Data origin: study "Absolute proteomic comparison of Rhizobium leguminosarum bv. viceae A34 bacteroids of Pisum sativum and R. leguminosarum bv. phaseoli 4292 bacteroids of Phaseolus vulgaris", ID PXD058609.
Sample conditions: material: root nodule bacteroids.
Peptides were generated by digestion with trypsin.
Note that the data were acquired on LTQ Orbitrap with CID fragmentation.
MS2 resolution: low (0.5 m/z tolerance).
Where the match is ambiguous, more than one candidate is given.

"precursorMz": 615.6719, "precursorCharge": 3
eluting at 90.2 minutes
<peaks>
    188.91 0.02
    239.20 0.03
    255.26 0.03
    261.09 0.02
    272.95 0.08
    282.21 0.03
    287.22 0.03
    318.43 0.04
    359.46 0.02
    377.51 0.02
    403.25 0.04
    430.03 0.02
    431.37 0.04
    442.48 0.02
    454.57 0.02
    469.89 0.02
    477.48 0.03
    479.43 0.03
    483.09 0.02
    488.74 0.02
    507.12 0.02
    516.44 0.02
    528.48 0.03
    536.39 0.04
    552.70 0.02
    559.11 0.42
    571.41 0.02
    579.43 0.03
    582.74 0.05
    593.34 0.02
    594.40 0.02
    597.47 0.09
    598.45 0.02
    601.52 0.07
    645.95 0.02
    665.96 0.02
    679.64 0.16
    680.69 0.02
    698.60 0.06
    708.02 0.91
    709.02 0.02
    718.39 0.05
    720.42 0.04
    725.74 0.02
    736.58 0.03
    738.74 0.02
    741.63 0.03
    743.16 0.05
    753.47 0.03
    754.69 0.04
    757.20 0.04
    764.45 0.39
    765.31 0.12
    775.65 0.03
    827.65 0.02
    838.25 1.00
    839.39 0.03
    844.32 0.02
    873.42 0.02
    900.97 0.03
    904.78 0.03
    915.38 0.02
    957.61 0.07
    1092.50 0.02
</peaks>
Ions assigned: {"431.37": "b4", "479.43": "y9++", "559.11": "y16+++", "594.40": "y11++", "601.52": "b6", "679.64": "y13++", "708.02": "y14++", "753.47": "y7", "764.45": "y15++", "838.25": "y16++", "957.61": "y9"}
Top hit: VAFIGLGVMGFPMAGHLK
Confidence in the match: secure
Other candidates: none
Formula: C87H137N21O19S2
Precursor error: +5.3 ppm
Intensity explained: 65%
Backbone bonds with an ion: 8 of 17
Precursor neutral mass: 1843.994 Da
Order not fixed by the main ion series: V1-A2, V8-M9, G10-F11, P12-K18